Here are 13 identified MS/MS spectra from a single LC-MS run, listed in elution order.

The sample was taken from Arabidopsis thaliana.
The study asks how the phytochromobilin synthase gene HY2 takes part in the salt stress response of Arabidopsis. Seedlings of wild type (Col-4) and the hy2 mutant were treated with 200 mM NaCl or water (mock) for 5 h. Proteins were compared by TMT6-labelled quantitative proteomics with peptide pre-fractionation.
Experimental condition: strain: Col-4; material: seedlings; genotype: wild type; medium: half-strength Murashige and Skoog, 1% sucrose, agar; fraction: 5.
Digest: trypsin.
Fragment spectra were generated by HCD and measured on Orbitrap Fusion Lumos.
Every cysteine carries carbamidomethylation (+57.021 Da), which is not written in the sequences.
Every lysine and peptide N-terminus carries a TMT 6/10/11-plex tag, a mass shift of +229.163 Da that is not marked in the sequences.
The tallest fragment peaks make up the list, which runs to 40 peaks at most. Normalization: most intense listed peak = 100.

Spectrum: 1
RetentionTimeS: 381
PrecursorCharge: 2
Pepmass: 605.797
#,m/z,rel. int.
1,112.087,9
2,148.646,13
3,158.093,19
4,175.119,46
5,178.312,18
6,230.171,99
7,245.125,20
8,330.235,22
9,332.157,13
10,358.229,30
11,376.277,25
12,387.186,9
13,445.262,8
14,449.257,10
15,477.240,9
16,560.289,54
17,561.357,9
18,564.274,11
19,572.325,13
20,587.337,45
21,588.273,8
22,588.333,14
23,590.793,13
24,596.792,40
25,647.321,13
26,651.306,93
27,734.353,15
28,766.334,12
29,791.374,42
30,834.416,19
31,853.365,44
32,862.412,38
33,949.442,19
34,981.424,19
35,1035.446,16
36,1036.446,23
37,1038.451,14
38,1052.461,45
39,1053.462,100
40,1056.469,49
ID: QSDSSGASSR
Confidence in the match: 99%
Mods: only the fixed ones; Share of listed intensity explained: 60%; Bonds covered: 9 of 9; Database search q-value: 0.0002
Peaks accounted for:
- y1, 175.119
- y5, 477.240
- y6, 564.274
- y7, 651.306
- y8, 766.334
- y9, 853.365
- b1, 358.229
- b2, 445.262
- b3, 560.289
- b4, 647.321
- b5, 734.353
- b6, 791.374
- b7, 862.412
- b8, 949.442
- y1-17, 158.093
- y2-17, 245.125
- y3-17, 332.157
- a1, 330.235
- a7, 834.416
- prec-18^2, 596.792
- imm. R-17, 112.087
- tag ion, 230.171

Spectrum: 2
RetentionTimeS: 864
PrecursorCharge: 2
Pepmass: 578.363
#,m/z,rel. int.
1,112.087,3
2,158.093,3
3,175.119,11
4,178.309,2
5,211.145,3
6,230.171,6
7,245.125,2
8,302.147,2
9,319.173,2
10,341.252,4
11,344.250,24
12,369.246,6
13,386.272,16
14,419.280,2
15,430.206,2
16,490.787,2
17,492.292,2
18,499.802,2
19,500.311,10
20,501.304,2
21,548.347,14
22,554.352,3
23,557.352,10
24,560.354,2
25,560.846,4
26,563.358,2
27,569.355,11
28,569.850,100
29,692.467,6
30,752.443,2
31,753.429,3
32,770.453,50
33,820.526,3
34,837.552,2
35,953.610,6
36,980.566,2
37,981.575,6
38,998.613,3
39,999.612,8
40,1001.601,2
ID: RPLIQGSR
Confidence in the match: 90%
Mods: only the fixed ones; Share of listed intensity explained: 66%; Bonds covered: 3 of 7; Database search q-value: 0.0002
Peaks accounted for:
- y1, 175.119
- y3, 319.173
- y7, 770.453
- b1, 386.272
- b5, 837.552
- b5^2, 419.280
- y1-17, 158.093
- y2-17, 245.125
- y3-17, 302.147
- y4-17, 430.206
- y7-18, 752.443
- y7-17, 753.429
- b4-17, 692.467
- b5-17, 820.526
- prec-18^2, 569.355
- prec-17^2, 569.850
- PL internal, 211.145
- imm. R-17, 112.087
- tag ion, 230.171

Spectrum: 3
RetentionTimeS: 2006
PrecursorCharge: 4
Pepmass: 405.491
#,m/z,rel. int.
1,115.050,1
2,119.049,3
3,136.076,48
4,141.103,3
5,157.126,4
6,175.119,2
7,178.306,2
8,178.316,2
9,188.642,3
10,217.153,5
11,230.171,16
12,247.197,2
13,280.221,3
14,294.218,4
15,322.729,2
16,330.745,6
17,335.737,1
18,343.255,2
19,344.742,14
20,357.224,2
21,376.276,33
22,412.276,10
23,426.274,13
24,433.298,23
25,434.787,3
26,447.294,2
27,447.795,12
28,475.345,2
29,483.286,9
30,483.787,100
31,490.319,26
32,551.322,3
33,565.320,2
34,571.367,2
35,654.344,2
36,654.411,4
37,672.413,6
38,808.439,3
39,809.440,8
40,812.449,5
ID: KTYDYGGK
Confidence in the match: 99%
Mods: only the fixed ones; Share of listed intensity explained: 74%; Bonds covered: 7 of 7; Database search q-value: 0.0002
Peaks accounted for:
- y1, 376.276
- y1^2, 188.642
- y2, 433.298
- y2^2, 217.153
- y3, 490.319
- b1^2, 294.218
- b2^2, 344.742
- b3^2, 426.274
- b4^2, 483.787
- b5^2, 565.320
- b2-18^2, 335.737
- GG internal, 115.050
- imm. Y, 136.076
- tag ion, 230.171

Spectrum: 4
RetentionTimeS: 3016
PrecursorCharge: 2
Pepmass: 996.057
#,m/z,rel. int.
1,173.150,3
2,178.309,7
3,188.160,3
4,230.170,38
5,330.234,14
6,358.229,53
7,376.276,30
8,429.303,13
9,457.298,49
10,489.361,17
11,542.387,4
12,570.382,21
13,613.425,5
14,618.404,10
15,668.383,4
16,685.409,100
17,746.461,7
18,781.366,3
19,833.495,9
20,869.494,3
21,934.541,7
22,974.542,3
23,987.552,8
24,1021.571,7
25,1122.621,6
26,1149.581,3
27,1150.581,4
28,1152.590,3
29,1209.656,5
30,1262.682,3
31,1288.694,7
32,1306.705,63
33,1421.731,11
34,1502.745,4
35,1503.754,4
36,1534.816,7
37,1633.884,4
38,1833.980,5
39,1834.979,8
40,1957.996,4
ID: QVIDPSTSTSQEIK
Confidence in the match: 99%
Mods: only the fixed ones; Share of listed intensity explained: 91%; Bonds covered: 13 of 13; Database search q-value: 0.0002
Peaks accounted for:
- y1, 376.276
- y2, 489.361
- y3, 618.404
- y4, 746.461
- y5, 833.495
- y6, 934.541
- y7, 1021.571
- y8, 1122.621
- y9, 1209.656
- y10, 1306.705
- y11, 1421.731
- y12, 1534.816
- y13, 1633.884
- b1, 358.229
- b2, 457.298
- b3, 570.382
- b4, 685.409
- b6, 869.494
- b12, 1502.745
- y10-18, 1288.694
- b4-17, 668.383
- a1, 330.234
- a2, 429.303
- a3, 542.387
- prec-17^2, 987.552
- tag ion, 230.170
- b12+i, 1503.754

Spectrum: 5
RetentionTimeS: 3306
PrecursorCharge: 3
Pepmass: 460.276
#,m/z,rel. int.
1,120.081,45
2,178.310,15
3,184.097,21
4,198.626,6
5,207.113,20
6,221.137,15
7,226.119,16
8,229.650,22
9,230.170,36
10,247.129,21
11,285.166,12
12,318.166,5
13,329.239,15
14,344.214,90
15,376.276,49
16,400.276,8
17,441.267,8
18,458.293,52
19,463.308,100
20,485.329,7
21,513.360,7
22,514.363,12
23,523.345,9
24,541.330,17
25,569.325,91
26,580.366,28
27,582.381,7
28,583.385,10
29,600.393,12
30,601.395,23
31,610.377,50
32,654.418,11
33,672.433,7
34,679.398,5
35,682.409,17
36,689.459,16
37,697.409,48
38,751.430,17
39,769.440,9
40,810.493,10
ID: NPQLSFSK
Confidence in the match: 99%
Mods: only the fixed ones; Share of listed intensity explained: 64%; Bonds covered: 7 of 7; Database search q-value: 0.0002
Peaks accounted for:
- y1, 376.276
- y2, 463.308
- y3, 610.377
- y4, 697.409
- y5, 810.493
- b1, 344.214
- b2, 441.267
- b3, 569.325
- b4, 682.409
- b5, 769.440
- y4-18, 679.398
- b5-18, 751.430
- a3, 541.330
- a4, 654.418
- PQ internal, 226.119
- imm. F, 120.081
- tag ion, 230.170

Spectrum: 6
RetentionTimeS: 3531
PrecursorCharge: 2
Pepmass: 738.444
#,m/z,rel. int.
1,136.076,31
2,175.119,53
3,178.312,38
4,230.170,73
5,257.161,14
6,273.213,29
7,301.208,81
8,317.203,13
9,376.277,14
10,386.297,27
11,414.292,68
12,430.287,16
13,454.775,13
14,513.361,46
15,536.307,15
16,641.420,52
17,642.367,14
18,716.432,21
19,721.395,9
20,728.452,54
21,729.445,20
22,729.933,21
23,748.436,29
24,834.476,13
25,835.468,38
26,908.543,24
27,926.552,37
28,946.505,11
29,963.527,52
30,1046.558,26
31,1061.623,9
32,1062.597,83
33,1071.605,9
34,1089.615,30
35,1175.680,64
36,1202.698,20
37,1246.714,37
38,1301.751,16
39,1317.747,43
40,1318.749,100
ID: AIVQSPTYIVR
Confidence in the match: 99%
Mods: only the fixed ones; Share of listed intensity explained: 72%; Bonds covered: 9 of 10; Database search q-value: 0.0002
Peaks accounted for:
- y1, 175.119
- y6, 748.436
- y7, 835.468
- y8, 963.527
- y9, 1062.597
- y10, 1175.680
- b1, 301.208
- b2, 414.292
- b3, 513.361
- b4, 641.420
- b5, 728.452
- b7, 926.552
- b8, 1089.615
- b9, 1202.698
- y2-17, 257.161
- y8-17, 946.505
- b7-18, 908.543
- b8-18, 1071.605
- a1, 273.213
- a2, 386.297
- a8, 1061.623
- prec-18^2, 729.445
- prec-17^2, 729.933
- imm. Y, 136.076
- tag ion, 230.170

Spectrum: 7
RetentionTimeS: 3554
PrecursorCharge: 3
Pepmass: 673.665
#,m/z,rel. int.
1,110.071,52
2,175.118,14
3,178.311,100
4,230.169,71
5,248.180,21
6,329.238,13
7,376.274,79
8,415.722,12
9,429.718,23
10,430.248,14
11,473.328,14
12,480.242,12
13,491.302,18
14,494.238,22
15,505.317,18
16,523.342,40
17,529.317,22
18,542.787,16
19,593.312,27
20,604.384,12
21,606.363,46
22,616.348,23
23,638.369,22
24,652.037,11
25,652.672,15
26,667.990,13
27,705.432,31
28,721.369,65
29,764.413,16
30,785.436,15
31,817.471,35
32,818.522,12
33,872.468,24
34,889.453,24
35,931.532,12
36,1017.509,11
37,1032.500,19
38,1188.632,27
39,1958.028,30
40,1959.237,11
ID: YAEQHECSFDFK
Confidence in the match: 99%
Mods: only the fixed ones; Share of listed intensity explained: 43%; Bonds covered: 9 of 11; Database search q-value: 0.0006
Peaks accounted for:
- y1, 376.274
- y2, 523.342
- y3, 638.369
- y4, 785.436
- y5, 872.468
- y6, 1032.500
- b3, 593.312
- b4, 721.369
- b5^2, 429.718
- b6^2, 494.238
- imm. H, 110.071
- tag ion, 230.169

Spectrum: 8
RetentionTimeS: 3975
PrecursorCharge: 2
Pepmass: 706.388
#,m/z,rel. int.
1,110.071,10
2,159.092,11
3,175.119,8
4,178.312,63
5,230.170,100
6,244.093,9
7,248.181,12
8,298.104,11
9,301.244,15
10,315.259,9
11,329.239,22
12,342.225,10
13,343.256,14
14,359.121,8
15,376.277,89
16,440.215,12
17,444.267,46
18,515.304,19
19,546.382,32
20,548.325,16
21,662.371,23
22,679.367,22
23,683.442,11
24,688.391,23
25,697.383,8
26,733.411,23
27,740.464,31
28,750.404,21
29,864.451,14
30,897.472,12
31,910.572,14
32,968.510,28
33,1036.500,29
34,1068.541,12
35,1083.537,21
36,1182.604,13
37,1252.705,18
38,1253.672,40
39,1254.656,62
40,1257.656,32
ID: VDAFAMGDK
Confidence in the match: 99%
Mods: only the fixed ones; Share of listed intensity explained: 52%; Bonds covered: 7 of 8; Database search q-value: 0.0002
Peaks accounted for:
- y1, 376.277
- y3, 548.325
- y4, 679.367
- y5, 750.404
- y6, 897.472
- y7, 968.510
- y8, 1083.537
- b1, 329.239
- b2, 444.267
- b3, 515.304
- b4, 662.371
- b5, 733.411
- b6, 864.451
- b8, 1036.500
- a1, 301.244
- prec-18^2, 697.383
- tag ion, 230.170

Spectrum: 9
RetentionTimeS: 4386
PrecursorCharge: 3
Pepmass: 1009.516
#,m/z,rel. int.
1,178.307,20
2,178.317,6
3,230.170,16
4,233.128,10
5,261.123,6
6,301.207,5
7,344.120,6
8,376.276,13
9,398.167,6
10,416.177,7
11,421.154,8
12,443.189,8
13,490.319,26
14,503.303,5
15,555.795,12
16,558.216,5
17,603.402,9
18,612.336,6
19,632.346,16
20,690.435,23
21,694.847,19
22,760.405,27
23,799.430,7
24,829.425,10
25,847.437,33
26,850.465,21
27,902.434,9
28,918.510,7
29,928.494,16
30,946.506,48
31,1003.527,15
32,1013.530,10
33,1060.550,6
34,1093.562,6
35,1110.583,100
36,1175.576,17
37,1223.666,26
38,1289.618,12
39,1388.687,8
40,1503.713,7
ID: ATTEQSVGGDNVDSNVLPYCSINK
Confidence in the match: 99%
Mods: only the fixed ones; Share of listed intensity explained: 87%; Bonds covered: 20 of 23; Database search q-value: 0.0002
Peaks accounted for:
- y1, 376.276
- y2, 490.319
- y3, 603.402
- y4, 690.435
- y5, 850.465
- y6, 1013.530
- y7, 1110.583
- y7^2, 555.795
- y8, 1223.666
- y8^2, 612.336
- b1, 301.207
- b3, 503.303
- b4, 632.346
- b5, 760.405
- b6, 847.437
- b7, 946.506
- b8, 1003.527
- b9, 1060.550
- b10, 1175.576
- b11, 1289.618
- b12, 1388.687
- b13, 1503.713
- y7-17, 1093.562
- b6-18, 829.425
- b7-18, 928.494
- a7, 918.510
- PY-28 internal, 233.128
- PY internal, 261.123
- GGDN internal, 344.120
- NVDS internal, 416.177
- PYC internal, 421.154
- tag ion, 230.170

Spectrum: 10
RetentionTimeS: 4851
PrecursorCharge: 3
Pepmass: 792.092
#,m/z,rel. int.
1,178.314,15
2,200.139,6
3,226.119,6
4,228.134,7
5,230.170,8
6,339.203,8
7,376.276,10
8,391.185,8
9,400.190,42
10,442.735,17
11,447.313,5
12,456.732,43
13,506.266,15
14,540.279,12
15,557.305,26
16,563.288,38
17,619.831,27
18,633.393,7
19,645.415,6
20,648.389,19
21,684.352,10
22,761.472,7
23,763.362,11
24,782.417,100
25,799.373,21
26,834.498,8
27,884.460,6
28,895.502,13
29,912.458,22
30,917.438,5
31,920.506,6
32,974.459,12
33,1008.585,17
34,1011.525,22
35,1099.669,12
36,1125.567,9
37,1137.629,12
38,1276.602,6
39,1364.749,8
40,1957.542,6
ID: SSGGMGGPGGPGFPLQIGQSK
Confidence in the match: 90%
Mods: only the fixed ones; Share of listed intensity explained: 13%; Bonds covered: 7 of 20; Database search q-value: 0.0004
Peaks accounted for:
- y1, 376.276
- y4, 648.389
- y5, 761.472
- y8, 1099.669
- b7, 763.362
- b9, 917.438
- b10, 974.459
- tag ion, 230.170
Another precursor seems to contribute: HGCTNIVNLELLPQPPSTR (3+), giving y5 557.305, y7 782.417, b5 799.373, y8 895.502, b6 912.458, y9 1008.585, b7 1011.525, b8 1125.567, y10 1137.629, y12 1364.749

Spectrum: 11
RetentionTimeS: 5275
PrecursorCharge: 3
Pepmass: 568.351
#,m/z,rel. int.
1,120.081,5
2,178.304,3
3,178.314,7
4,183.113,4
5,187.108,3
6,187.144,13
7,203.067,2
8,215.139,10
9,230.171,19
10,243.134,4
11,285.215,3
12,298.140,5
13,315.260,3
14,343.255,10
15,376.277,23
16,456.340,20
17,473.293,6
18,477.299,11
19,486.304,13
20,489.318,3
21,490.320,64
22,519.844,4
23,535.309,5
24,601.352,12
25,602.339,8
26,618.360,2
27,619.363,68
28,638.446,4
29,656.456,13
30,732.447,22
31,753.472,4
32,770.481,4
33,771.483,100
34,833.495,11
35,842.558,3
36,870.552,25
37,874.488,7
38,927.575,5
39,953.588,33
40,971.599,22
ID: IILSDVTLENK
Confidence in the match: 99%
Mods: only the fixed ones; Share of listed intensity explained: 85%; Bonds covered: 9 of 10; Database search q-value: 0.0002
Peaks accounted for:
- y1, 376.277
- y2, 490.320
- y3, 619.363
- y4, 732.447
- y5, 833.495
- b1, 343.255
- b2, 456.340
- b4, 656.456
- b5, 771.483
- b6, 870.552
- b7, 971.599
- y2-17, 473.293
- y3-18, 601.352
- y3-17, 602.339
- b4-18, 638.446
- b5-18, 753.472
- b7-18, 953.588
- a1, 315.260
- a6, 842.558
- TL-28 internal, 187.144
- SD internal, 203.067
- TL internal, 215.139
- LE internal, 243.134
- tag ion, 230.171

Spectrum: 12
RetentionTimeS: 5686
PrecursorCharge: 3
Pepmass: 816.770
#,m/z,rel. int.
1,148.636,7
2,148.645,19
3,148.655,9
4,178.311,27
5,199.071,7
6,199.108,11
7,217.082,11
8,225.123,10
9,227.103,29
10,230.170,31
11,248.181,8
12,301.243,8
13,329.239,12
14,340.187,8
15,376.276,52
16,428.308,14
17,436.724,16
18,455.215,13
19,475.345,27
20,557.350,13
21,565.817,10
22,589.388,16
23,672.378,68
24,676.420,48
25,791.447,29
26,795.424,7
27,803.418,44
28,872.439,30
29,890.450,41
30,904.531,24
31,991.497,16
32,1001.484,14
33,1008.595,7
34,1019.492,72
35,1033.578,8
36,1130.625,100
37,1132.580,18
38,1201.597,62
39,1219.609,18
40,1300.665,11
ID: VVEDMSELSVPELDSNVK
Confidence in the match: 99%
Mods: only the fixed ones; Share of listed intensity explained: 89%; Bonds covered: 17 of 17; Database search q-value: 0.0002
Peaks accounted for:
- y1, 376.276
- y2, 475.345
- y3, 589.388
- y4, 676.420
- y5, 791.447
- y6, 904.531
- y7, 1033.578
- y8, 1130.625
- y8^2, 565.817
- b1, 329.239
- b2, 428.308
- b3, 557.350
- b4, 672.378
- b5, 803.418
- b6, 890.450
- b7, 1019.492
- b8, 1132.580
- b9, 1219.609
- b6-18, 872.439
- b7-18, 1001.484
- b9-18, 1201.597
- b10-18, 1300.665
- a1, 301.243
- a7, 991.497
- SE-18 internal, 199.071
- PE-28 internal, 199.108
- SE internal, 217.082
- PE internal, 227.103
- PEL internal, 340.187
- PELD internal, 455.215
- tag ion, 230.170

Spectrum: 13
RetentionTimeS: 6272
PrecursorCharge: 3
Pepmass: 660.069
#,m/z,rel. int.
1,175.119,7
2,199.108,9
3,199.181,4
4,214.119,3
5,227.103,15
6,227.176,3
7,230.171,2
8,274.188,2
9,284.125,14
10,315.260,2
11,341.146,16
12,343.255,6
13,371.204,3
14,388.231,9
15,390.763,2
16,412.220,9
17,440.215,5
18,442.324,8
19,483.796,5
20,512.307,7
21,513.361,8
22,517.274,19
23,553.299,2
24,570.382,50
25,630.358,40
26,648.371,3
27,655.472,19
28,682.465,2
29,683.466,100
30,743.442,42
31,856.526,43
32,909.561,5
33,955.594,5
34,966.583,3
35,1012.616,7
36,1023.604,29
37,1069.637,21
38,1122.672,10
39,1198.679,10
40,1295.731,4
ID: LVAGLPEGGVLLLENVR
Confidence in the match: 99%
Mods: only the fixed ones; Share of listed intensity explained: 95%; Bonds covered: 16 of 16; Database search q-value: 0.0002
Peaks accounted for:
- y1, 175.119
- y2, 274.188
- y3, 388.231
- y4, 517.274
- y5, 630.358
- y6, 743.442
- y7, 856.526
- y8, 955.594
- y9, 1012.616
- y10, 1069.637
- y11, 1198.679
- y12, 1295.731
- y12^2, 648.371
- b1, 343.255
- b2, 442.324
- b3, 513.361
- b4, 570.382
- b5, 683.466
- b7, 909.561
- b8, 966.583
- b9, 1023.604
- b10, 1122.672
- y3-17, 371.204
- a1, 315.260
- a5, 655.472
- PE-28 internal, 199.108
- LL-28 internal, 199.181
- NV internal, 214.119
- PE internal, 227.103
- LL internal, 227.176
- PEG internal, 284.125
- PEGG internal, 341.146
- PEGGV internal, 440.215
- PEGGVL internal, 553.299
- tag ion, 230.171